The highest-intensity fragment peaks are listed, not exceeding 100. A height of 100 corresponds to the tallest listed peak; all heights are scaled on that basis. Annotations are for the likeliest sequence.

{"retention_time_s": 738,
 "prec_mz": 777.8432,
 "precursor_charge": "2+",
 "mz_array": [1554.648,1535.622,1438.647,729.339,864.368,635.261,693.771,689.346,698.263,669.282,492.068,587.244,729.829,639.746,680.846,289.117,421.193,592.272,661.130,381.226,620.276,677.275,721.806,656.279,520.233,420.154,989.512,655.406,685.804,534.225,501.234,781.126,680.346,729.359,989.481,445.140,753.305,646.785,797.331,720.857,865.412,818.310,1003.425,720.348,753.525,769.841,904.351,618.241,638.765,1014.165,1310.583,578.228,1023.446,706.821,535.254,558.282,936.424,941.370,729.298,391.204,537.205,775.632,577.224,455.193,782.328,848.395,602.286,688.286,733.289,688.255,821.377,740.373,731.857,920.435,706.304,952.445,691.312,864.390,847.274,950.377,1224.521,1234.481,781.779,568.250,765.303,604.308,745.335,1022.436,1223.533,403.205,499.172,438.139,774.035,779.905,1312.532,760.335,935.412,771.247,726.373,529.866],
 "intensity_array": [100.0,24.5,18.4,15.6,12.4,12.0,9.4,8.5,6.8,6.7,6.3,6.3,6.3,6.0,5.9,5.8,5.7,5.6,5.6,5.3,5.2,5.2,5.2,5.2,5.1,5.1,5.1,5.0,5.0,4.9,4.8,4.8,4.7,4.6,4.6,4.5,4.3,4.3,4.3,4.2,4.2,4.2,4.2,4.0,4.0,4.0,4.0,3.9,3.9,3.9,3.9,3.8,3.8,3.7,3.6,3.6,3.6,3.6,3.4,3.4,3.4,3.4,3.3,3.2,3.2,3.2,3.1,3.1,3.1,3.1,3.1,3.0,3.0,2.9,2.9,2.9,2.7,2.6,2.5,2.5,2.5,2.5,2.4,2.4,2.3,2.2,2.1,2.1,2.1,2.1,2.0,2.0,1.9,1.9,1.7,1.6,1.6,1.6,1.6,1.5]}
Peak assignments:
* 587.244 = y7-NH3
* 592.272 = b6
* 656.279 = y15++
* 691.312 = y8
* 864.390 = b9
* 1224.521 = y14
Interpretation: SRSSSSSNASGNGGDGK
Est. probability: 0.90
Calculated monoisotopic mass: 1553.6666 Da
Error: +3.4 ppm
Cleavages seen: 4 of 16
Protein: Retinoic acid-induced protein 1 (RAI1, Q7Z5J4)
Species: Homo sapiens
Neutral mass: 1553.672 Da
Residues the ladder does not order: S1-R2, S7-A9, S10-K17

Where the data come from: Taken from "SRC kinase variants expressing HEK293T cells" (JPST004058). The biological material was derived from Homo sapiens. Sample conditions: strain: HEK293T; material: cell lysate; extract: TiO2 phosphopeptide enrichment. Peptides were produced with trypsin as the protease.